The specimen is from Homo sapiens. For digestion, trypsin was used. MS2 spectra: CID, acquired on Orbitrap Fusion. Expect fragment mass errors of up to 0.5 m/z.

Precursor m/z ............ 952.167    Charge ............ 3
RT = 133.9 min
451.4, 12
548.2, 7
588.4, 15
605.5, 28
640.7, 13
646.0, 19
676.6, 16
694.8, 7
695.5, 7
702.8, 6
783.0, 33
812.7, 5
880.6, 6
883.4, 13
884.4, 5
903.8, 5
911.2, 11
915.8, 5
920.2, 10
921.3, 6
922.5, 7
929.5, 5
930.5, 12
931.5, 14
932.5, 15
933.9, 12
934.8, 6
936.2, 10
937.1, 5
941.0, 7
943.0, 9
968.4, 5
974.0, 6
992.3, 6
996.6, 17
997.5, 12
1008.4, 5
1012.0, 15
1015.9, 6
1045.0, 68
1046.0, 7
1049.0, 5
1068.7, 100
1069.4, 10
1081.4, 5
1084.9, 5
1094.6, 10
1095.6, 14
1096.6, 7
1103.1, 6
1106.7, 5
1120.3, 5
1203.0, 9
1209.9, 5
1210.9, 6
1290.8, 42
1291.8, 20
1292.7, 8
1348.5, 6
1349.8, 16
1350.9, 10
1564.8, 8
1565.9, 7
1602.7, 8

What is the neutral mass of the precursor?
In daltons, 2853.479, from (m/z − 1.00728) × 3.

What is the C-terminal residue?
Lysine, symbol K.

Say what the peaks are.
451.4 y(1)
588.4 y(2)
931.5 y(5)
1094.6 y(6)
1290.8 y(8)
646.0 y(8)^2
880.6 y(13)^2
930.5 y(14)^2
695.5 b(4)
883.4 b(6)
996.6 b(7)
1095.6 b(8)
605.5 b(9)^2
1564.8 b(13)
783.0 b(13)^2
1203.0 b(20)^2
1068.7 b(18)-18^2
884.4 b(6) isotope
997.5 b(7) isotope
1096.6 b(8) isotope
1291.8 y(8) isotope
1565.9 b(13) isotope

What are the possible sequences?
(tmtpro)-SGMDMGIVNAGNLPVYDDIHK(tmtpro) (0.99)

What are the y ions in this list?
y1, y2, y5, y6, y8, y13 and y14.

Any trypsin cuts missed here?
Missed sites: 0.

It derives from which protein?
Methionine synthase (MTR, Q99707), residues 605 to 625.